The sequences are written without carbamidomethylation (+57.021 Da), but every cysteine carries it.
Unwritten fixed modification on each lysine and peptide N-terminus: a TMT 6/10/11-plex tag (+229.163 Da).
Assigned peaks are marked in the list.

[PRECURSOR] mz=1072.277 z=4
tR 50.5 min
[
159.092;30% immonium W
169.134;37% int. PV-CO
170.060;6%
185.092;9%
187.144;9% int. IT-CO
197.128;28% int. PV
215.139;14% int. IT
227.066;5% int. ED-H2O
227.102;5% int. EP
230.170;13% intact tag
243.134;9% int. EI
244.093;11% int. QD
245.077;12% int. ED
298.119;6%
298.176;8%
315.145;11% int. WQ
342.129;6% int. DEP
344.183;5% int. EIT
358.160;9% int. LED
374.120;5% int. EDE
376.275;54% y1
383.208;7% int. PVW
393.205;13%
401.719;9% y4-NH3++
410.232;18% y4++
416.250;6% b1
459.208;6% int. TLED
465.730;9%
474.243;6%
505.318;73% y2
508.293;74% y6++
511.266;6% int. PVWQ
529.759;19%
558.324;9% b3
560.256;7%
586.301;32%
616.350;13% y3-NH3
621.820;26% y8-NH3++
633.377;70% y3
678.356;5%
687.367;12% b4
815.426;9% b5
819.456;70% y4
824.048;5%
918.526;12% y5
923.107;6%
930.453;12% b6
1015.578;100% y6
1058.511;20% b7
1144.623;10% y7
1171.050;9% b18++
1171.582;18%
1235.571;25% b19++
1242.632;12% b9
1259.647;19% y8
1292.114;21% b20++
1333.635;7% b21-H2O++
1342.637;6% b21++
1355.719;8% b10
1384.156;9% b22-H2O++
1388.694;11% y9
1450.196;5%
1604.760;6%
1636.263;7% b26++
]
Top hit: WAAEQDQIALQQCLDHGM[Oxidation]EITTLEDEPVWQEK, near certain
Modifications: oxidation on M18
Chemical formula: C181[13C]8H291N45[15N]2O62S2
Calculated mass: 4285.0713 Da
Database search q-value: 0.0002

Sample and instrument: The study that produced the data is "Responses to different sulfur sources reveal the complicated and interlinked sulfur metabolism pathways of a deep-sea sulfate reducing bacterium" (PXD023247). Source organism: Oceanidesulfovibrio marinus. Sample details: run type: fraction series; strain: CS1; material: cells. Digested with trypsin. Acquisition details: instrument Q Exactive Plus, fragmentation HCD.